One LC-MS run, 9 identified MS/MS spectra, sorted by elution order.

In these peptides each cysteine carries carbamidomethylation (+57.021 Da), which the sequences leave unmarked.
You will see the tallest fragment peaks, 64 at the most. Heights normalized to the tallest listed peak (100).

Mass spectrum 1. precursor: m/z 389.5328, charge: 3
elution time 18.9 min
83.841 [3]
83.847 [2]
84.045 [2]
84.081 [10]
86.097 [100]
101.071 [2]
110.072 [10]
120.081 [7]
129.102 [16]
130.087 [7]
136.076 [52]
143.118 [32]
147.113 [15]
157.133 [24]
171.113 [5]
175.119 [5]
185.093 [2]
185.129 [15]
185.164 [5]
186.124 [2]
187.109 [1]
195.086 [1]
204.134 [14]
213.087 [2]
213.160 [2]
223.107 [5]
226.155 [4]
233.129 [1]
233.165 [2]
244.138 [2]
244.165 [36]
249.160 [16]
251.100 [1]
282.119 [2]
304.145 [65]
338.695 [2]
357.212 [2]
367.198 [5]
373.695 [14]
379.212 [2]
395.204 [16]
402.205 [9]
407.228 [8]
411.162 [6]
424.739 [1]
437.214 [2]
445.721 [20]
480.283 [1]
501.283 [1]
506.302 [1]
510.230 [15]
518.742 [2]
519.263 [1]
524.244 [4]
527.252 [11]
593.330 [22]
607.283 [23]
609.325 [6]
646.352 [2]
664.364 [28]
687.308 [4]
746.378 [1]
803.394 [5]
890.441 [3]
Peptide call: LYSGHELYGK (99%)
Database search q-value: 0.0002
Annotated peaks:
  147.113 y1 +K
  204.134 y2 +G
  367.198 y3 +Y
  480.283 y4 +L
  609.325 y5 +E
  746.378 y6 +H
  373.695 y6^2
  803.394 y7 +G
  402.205 y7^2
  890.441 y8 +S
  445.721 y8^2
  527.252 y9^2 +Y
  687.308 b6
  129.102 y1-18
  130.087 y1-17
  186.124 y2-18
  187.109 y2-17
  437.214 y8-17^2
  518.742 y9-17^2
  249.160 a2
  195.086 GH internal
  223.107 YS-28 internal
  251.100 YS internal
  282.119 SGH internal
  411.162 SGHE internal
  84.045 imm E-18
  84.081 imm K-17
  86.097 imm L/I
  110.072 imm H
  136.076 imm Y

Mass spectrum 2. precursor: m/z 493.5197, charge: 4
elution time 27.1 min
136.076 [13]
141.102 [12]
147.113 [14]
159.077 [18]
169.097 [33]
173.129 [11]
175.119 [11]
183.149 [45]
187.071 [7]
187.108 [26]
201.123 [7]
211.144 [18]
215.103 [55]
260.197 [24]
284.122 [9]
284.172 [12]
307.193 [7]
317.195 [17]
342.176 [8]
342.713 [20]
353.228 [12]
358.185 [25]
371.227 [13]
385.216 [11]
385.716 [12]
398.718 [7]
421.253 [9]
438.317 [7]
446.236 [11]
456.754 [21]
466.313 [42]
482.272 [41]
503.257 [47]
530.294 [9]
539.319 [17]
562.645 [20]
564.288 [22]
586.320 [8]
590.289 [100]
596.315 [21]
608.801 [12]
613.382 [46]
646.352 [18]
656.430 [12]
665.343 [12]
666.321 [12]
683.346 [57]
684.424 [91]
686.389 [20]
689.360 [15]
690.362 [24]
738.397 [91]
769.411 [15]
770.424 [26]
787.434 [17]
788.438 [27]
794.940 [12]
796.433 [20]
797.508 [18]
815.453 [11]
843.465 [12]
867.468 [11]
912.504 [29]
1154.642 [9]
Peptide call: VDAPLPSHGGKPPTEVELK (99%)
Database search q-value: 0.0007
Annotated peaks:
  147.113 y1 +K
  260.197 y2 +L
  815.453 y7
  912.504 y8 +P
  456.754 y8^2
  1154.642 y11 +GGK
  646.352 y12^2 +H
  738.397 y14^2 +PS
  794.940 y15^2 +L
  530.294 y15^3
  843.465 y16^2 +P
  562.645 y16^3
  586.320 y17^3 +A
  215.103 b2 +VD
  371.227 y3-18
  187.108 a2
  284.122 DAP internal
  564.288 PSHGGK internal
Likely co-fragmented peptide: RPVIFALSNPTHK/3 at m/z 493.95, with y2 284.172, b3 353.228, b4 466.313, y4 482.272, y5 596.315, b5 613.382, y6 683.346, b6 684.424, y7 796.433, b7 797.508, y8 867.468

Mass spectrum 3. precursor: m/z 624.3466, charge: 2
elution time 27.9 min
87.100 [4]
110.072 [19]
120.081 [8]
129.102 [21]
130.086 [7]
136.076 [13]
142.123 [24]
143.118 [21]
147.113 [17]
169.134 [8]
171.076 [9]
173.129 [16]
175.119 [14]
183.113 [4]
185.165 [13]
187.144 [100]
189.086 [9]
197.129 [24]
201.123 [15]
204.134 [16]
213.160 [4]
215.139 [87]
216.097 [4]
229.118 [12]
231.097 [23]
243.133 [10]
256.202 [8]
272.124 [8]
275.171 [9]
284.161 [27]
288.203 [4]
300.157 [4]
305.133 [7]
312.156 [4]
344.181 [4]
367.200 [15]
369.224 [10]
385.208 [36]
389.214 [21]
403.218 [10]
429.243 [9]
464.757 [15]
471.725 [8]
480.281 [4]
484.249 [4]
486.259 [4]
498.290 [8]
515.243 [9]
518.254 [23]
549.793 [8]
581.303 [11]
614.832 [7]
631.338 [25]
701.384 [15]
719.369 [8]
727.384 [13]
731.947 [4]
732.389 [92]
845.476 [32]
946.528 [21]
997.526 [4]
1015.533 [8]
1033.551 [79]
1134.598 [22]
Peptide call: ITSTITLENAGK (99%)
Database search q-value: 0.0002
Annotated peaks:
  147.113 y1 +K
  204.134 y2 +G
  275.171 y3 +A
  389.214 y4 +N
  518.254 y5 +E
  631.338 y6 +L
  732.389 y7 +T
  845.476 y8 +I
  946.528 y9 +T
  1033.551 y10 +S
  1134.598 y11 +T
  215.139 b2 +IT
  403.218 b4 +ST
  129.102 y1-18
  130.086 y1-17
  464.757 y9-18^2
  1015.533 y10-18
  197.129 b2-18
  284.161 b3-18
  385.208 b4-18
  498.290 b5-18
  187.144 a2
  171.076 TS-18 internal
  189.086 TS internal
  243.133 LE internal
  344.181 TLE internal

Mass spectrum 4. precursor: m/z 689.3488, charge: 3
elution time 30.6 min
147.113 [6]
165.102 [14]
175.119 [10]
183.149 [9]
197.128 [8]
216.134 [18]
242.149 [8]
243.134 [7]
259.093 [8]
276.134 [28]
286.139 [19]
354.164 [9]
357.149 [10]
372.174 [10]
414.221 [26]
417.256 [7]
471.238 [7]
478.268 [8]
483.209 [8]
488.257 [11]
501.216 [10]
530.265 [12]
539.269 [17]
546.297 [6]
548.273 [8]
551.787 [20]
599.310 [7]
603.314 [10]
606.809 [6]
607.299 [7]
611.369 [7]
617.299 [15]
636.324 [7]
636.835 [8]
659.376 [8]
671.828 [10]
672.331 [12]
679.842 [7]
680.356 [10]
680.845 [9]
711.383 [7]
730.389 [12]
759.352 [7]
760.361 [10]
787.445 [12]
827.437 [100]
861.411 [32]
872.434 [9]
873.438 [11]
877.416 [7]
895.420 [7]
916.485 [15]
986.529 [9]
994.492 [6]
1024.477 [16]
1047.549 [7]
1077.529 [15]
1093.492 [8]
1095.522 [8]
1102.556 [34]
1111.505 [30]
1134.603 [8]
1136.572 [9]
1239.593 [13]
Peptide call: VRVDEFDYSKPLEGQQR (99%)
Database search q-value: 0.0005
Annotated peaks:
  175.119 y1 +R
  488.257 y4 +GQQ
  617.299 y5 +E
  730.389 y6 +L
  827.437 y7 +P
  414.221 y7^2
  478.268 y8^2 +K
  603.314 y10^2 +YS
  599.310 b5
  861.411 b7 +FD
  1024.477 b8 +Y
  1111.505 b9 +S
  1239.593 b10 +K
  1093.492 b9-18
  873.438 b15-18^2

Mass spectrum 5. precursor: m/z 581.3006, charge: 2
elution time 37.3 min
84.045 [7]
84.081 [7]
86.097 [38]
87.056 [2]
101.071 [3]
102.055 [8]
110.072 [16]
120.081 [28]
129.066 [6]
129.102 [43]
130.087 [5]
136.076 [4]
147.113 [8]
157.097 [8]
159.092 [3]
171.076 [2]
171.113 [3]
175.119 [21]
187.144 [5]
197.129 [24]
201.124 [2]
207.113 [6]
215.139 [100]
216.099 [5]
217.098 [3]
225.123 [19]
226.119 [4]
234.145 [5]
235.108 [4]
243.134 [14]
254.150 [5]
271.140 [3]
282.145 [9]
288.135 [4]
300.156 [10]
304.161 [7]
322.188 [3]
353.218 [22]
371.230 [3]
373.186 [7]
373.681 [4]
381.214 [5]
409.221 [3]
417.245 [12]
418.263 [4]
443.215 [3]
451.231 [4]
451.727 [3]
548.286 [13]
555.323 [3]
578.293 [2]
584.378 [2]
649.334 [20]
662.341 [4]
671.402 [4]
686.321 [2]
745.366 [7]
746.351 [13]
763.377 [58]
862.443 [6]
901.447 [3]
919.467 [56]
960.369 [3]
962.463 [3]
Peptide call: EIGVNTMLER (99%)
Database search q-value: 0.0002
Annotated peaks:
  175.119 y1 +R
  304.161 y2 +E
  417.245 y3 +L
  548.286 y4 +M
  649.334 y5 +T
  763.377 y6 +N
  862.443 y7 +V
  919.467 y8 +G
  243.134 b2 +EI
  300.156 b3 +G
  746.351 y6-17
  373.186 y6-18^2
  373.681 y6-17^2
  451.231 y8-18^2
  451.727 y8-17^2
  225.123 b2-18
  282.145 b3-18
  381.214 b4-18
  102.055 a1
  215.139 a2
  129.102 GV-28 internal
  157.097 GV internal
  171.113 IG internal
  216.099 NT internal
  271.140 GVN internal
  84.045 imm E-18
  86.097 imm L/I
  87.056 imm N

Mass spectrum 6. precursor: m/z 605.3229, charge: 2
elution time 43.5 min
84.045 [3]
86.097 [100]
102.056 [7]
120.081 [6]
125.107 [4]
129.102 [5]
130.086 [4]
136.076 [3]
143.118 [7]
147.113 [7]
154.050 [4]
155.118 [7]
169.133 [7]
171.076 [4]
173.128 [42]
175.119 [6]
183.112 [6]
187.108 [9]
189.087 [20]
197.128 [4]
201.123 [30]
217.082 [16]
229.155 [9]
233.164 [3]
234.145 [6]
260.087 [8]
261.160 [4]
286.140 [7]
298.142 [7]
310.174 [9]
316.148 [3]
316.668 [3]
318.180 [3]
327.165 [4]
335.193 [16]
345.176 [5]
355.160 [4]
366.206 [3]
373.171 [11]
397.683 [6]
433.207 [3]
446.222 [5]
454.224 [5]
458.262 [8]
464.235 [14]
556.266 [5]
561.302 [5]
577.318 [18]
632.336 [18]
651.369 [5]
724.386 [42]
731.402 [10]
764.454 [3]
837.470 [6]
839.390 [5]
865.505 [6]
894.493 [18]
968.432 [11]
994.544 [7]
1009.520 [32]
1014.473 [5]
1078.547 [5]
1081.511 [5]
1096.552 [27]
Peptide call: LSDGLFLETSK (99%)
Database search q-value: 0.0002
Annotated peaks:
  147.113 y1 +K
  234.145 y2 +S
  335.193 y3 +T
  464.235 y4 +E
  577.318 y5 +L
  724.386 y6 +F
  837.470 y7 +L
  894.493 y8 +G
  1009.520 y9 +D
  1096.552 y10 +S
  201.123 b2 +LS
  316.148 b3 +D
  373.171 b4 +G
  129.102 y1-18
  130.086 y1-17
  446.222 y4-18
  1078.547 y10-18
  183.112 b2-18
  298.142 b3-18
  355.160 b4-18
  173.128 a2
  345.176 a4
  171.076 TS-18 internal
  189.087 TS internal
  233.164 LF-28 internal
  260.087 SDG internal
  261.160 LF internal
  286.140 DGL internal
  318.180 GLF internal
  433.207 DGLF internal
  84.045 imm E-18
  86.097 imm L/I
  102.056 imm E
  120.081 imm F

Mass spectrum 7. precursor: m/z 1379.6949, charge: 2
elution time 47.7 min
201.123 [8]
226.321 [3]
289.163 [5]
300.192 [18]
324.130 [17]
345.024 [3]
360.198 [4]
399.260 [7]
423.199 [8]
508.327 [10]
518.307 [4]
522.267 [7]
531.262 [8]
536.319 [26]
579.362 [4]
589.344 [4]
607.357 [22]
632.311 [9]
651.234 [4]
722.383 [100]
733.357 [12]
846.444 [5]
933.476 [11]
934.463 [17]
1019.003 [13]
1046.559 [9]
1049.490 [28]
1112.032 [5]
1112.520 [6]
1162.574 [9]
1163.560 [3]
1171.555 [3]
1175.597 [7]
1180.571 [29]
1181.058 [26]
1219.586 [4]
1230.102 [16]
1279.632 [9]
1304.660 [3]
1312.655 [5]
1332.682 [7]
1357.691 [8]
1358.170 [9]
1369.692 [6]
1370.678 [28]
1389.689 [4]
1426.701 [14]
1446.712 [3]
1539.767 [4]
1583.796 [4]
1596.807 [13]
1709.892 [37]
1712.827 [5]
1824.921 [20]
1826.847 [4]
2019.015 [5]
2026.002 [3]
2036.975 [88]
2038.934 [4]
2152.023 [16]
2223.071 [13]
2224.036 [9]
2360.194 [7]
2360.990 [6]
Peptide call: TVVVHADPDDLGLGGHELSLTTGNAGGR (99%)
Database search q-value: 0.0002
Annotated peaks:
  289.163 y3 +GGR
  360.198 y4 +A
  531.262 y6 +GN
  632.311 y7 +T
  733.357 y8 +T
  846.444 y9 +L
  933.476 y10 +S
  1046.559 y11 +L
  1175.597 y12 +E
  1312.655 y13 +H
  1369.692 y14 +G
  1426.701 y15 +G
  1596.807 y17 +GL
  1709.892 y18 +L
  1824.921 y19 +D
  1019.003 y21^2 +PD
  2152.023 y22 +D
  2223.071 y23 +A
  1112.032 y23^2
  1180.571 y24^2 +H
  1230.102 y25^2 +V
  1279.632 y26^2 +V
  201.123 b2 +TV
  300.192 b3 +V
  399.260 b4 +V
  536.319 b5 +H
  607.357 b6 +A
  722.383 b7 +D
  934.463 b9 +PD
  1049.490 b10 +D
  1162.574 b11 +L
  1219.586 b12 +G
  1332.682 b13 +L
  1389.689 b14 +G
  1446.712 b15 +G
  1583.796 b16 +H
  1712.827 b17 +E
  2026.002 b20 +LSL
  1171.555 y24-18^2
  518.307 b5-18
  589.344 b6-18
  508.327 a5
  579.362 a6
  1370.678 p-18^2
  324.130 HAD internal
  423.199 VHAD internal

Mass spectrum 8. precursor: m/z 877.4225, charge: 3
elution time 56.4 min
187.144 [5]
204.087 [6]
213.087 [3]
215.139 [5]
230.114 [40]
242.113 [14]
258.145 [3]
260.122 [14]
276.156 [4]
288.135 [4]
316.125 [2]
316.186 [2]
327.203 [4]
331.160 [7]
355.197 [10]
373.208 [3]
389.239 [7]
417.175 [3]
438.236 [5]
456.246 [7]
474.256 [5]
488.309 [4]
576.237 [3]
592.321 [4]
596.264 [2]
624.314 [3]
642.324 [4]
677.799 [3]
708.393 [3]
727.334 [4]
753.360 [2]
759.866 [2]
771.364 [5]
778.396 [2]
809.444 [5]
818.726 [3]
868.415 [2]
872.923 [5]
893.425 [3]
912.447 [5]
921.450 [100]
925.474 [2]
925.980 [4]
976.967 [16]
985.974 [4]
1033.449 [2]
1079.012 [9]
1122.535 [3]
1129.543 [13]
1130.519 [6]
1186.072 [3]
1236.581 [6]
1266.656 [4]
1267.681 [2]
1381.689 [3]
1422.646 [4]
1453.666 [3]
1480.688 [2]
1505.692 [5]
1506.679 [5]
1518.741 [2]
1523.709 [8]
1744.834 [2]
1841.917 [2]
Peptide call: SATLTWEPPEHDGGTEITGYVLEK (99%)
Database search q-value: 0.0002
Annotated peaks:
  276.156 y2 +EK
  389.239 y3 +L
  488.309 y4 +V
  708.393 y6 +GY
  809.444 y7 +T
  1266.656 y12
  1381.689 y13 +D
  1518.741 y14 +H
  759.866 y14^2
  1744.834 y16 +PE
  872.923 y16^2
  1841.917 y17 +P
  921.450 y17^2
  985.974 y18^2 +E
  1079.012 y19^2 +W
  1129.543 y20^2 +T
  1186.072 y21^2 +L
  1236.581 y22^2 +T
  260.122 b3 +SAT
  373.208 b4 +L
  474.256 b5 +T
  258.145 y2-18
  912.447 y17-18^2
  976.967 y18-18^2
  242.113 b3-18
  355.197 b4-18
  456.246 b5-18
  642.324 b6-18
  771.364 b7-18
  868.415 b8-18
  187.144 TL-28 internal
  215.139 TL internal
  288.135 TW internal
  316.186 TLT internal
  417.175 TWE internal

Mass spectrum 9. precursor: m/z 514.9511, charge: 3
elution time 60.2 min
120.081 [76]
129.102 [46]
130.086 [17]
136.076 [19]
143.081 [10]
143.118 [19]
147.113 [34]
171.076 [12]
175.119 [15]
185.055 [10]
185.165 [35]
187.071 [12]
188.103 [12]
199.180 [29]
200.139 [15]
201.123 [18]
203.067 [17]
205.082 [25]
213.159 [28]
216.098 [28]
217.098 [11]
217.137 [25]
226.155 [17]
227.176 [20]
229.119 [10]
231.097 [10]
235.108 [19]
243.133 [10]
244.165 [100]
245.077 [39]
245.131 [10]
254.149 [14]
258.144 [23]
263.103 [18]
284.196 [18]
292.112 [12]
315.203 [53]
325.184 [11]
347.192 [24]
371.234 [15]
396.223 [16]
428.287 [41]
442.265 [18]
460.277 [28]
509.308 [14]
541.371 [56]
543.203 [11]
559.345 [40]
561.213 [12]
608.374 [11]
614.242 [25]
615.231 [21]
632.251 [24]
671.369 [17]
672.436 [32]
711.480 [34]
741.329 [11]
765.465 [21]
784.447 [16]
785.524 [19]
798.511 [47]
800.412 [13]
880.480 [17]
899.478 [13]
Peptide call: NTETDALSGIILAPK (99%)
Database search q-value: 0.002
Annotated peaks:
  147.113 y1 +K
  244.165 y2 +P
  315.203 y3 +A
  428.287 y4 +L
  541.371 y5 +I
  711.480 y7 +GI
  798.511 y8 +S
  216.098 b2 +NT
  561.213 b5 +ETD
  632.251 b6 +A
  129.102 y1-18
  130.086 y1-17
  226.155 y2-18
  543.203 b5-18
  614.242 b6-18
  615.231 b6-17
  188.103 a2
  258.144 LSG internal
  284.196 GII internal

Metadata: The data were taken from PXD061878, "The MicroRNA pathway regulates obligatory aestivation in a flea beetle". organism=Psylliodes chrysocephalus. The proteins underwent trypsin digestion. Peptides were fragmented with HCD and the spectra were recorded on Q Exactive.